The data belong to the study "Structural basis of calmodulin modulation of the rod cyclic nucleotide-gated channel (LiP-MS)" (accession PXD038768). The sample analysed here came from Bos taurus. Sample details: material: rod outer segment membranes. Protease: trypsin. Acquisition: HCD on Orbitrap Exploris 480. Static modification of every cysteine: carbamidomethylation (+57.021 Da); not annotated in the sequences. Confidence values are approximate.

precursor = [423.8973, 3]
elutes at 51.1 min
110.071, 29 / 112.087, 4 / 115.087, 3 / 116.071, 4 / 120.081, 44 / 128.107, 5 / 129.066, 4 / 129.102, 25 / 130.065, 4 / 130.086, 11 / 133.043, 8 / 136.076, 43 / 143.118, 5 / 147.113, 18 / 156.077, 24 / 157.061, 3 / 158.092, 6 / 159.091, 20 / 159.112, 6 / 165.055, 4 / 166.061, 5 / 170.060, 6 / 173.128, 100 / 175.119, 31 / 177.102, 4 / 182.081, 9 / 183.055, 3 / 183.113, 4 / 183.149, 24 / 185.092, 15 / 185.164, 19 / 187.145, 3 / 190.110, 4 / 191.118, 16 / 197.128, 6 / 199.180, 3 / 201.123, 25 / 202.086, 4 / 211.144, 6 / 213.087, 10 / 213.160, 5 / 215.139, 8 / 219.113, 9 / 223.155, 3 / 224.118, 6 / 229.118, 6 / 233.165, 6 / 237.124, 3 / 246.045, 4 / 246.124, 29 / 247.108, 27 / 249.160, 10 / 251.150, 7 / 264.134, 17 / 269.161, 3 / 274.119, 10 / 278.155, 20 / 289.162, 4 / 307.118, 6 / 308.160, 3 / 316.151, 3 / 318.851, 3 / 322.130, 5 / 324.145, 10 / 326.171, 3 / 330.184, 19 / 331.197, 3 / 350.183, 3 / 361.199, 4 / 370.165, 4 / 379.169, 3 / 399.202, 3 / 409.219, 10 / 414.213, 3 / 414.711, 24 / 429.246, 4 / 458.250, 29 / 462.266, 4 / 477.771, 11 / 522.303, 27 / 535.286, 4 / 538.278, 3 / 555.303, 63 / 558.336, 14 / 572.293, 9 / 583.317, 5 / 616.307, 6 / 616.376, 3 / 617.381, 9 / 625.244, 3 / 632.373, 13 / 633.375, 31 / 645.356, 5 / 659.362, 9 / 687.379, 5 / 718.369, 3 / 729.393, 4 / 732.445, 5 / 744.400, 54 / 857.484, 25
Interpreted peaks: 112.09 (immonium R-NH3) | 129.10 (y1-H2O) | 130.09 (y1-NH3) | 147.11 (y1) | 173.13 (a2) | 183.11 (b2-H2O) | 201.12 (b2) | 316.15 (b3) | 318.85 (y9(3+)) | 326.17 (internal-LDP) | 331.20 (y3) | 414.21 (internal-GEAR) | 429.25 (y8(2+)) | 477.77 (y9(2+)) | 535.29 (y10(2+)) | 558.34 (y5) | 687.38 (y6) | 744.40 (y7) | 857.48 (y8)
Best candidate: SLDPLGEARPSK, 99%
Molecular formula: C54H92N16O19; Precursor mass error: -1.9 ppm; Matched intensity: 26%; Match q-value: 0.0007; Source protein: Sodium/potassium/calcium exchanger 1 (SLC24A1, Q28139); Specificity: one end was not made by the enzyme